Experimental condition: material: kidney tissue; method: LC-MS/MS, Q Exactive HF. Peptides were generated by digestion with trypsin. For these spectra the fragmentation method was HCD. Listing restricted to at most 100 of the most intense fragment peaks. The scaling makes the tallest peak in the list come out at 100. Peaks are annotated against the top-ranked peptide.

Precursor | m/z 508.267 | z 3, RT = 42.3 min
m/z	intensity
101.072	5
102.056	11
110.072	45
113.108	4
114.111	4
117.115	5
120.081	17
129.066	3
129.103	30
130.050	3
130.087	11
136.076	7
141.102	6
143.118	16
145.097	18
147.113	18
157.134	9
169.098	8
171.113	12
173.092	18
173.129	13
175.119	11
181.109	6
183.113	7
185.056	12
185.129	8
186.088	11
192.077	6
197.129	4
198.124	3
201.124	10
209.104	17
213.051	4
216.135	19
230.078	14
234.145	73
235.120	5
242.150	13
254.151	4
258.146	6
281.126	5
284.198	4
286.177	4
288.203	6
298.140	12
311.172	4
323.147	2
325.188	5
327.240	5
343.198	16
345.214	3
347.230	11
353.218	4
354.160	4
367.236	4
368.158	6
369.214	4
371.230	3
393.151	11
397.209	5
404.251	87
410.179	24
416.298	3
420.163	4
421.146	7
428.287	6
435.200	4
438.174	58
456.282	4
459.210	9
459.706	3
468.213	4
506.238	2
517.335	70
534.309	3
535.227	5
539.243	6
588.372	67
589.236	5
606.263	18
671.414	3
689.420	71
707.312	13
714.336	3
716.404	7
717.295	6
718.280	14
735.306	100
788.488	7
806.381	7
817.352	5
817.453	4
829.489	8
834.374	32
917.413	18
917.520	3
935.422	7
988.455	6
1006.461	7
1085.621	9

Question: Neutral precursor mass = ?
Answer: 1521.779 Da, the result of (m/z minus 1.00728) times 3.

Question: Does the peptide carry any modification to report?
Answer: Modifications to report: none.

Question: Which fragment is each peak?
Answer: y1 at 147.113, y2 at 234.145, y3 at 347.230, y4 at 404.251, y5 at 517.335, y6 at 588.372, y7 at 689.420, y7++ at 345.214, y8 at 788.488, y11 at 1085.621, b2 at 230.078, b4 at 438.174, b5 at 535.227, b6 at 606.263, b7 at 735.306, b7++ at 368.158, b8 at 834.374, b9 at 935.422, b9++ at 468.213, b10 at 1006.461, y1-H2O at 129.103, y1-NH3 at 130.087, y2-H2O at 216.135, y6-NH3++ at 286.177, y7-H2O at 671.414, y11-H2O++ at 534.309, b2-NH3 at 213.051, b4-H2O at 420.163, b4-NH3 at 421.146, b6-NH3 at 589.236, b7-H2O at 717.295, b7-NH3 at 718.280, b8-NH3 at 817.352, b9-H2O at 917.413, b9-H2O++ at 459.210, b9-NH3++ at 459.706, b10-H2O at 988.455, a4 at 410.179, a7 at 707.312, a8 at 806.381, internal PA-CO at 141.102, internal LG-CO at 143.118, internal TA-CO at 145.097, internal AL-CO at 157.134, internal PA at 169.098, internal LG at 171.113, internal TA at 173.092, internal VT-CO at 173.129, internal AH-CO at 181.109, internal VT-H2O at 183.113, internal AL at 185.129, internal NA at 186.088, internal VT at 201.124, internal AH at 209.104, internal HP at 235.120, internal ALG at 242.150, internal GIS at 258.146, internal LGI at 284.198, internal PAE at 298.140, internal NAH at 323.147, internal TALG at 343.198, internal LGIS at 371.230, internal PAEV at 397.209, internal HPAE at 435.200, imm E at 102.056, imm H at 110.072

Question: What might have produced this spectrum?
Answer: DNAHPAEVTALGISK
Estimated probability: 0.99
Next best: none